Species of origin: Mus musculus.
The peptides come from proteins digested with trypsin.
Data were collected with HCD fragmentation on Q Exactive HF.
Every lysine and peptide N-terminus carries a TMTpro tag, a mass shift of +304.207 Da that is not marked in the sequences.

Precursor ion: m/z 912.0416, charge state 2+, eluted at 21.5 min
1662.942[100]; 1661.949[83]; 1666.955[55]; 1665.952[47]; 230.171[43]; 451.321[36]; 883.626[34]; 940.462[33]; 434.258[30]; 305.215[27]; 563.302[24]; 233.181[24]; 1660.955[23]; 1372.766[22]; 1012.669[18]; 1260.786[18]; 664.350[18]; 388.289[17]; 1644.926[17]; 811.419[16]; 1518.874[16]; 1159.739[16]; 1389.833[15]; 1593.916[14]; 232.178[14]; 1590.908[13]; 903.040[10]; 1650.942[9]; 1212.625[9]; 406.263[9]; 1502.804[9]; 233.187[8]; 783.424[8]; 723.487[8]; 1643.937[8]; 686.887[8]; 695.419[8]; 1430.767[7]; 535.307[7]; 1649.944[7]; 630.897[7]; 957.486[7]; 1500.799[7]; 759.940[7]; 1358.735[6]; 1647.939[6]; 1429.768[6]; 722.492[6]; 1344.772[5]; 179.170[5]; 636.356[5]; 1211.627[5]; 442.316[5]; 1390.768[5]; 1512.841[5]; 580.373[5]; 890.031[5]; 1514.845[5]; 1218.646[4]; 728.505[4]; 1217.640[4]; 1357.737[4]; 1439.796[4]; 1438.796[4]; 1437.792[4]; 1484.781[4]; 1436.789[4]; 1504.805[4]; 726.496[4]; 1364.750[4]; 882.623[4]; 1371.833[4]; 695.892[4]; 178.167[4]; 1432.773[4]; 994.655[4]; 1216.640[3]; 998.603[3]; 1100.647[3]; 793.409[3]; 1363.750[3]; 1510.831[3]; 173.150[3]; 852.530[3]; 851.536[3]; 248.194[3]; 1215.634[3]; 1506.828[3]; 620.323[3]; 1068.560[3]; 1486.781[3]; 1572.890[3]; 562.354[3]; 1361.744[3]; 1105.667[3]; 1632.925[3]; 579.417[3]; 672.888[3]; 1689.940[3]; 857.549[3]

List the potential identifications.
EETFEKK (confidence 99%)

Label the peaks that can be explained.
451.321 y1
883.626 y2
1012.669 y3
1159.739 y4
580.373 y4(2+)
1260.786 y5
630.897 y5(2+)
1389.833 y6
695.419 y6(2+)
434.258 b1
563.302 b2
664.350 b3
811.419 b4
940.462 b5
1372.766 b6
686.887 b6(2+)
994.655 y3-H2O
793.409 b4-H2O
406.263 a1
535.307 a2
636.356 a3
783.424 a4
1344.772 a6
903.040 parent-H2O(2+)
305.215 tag ion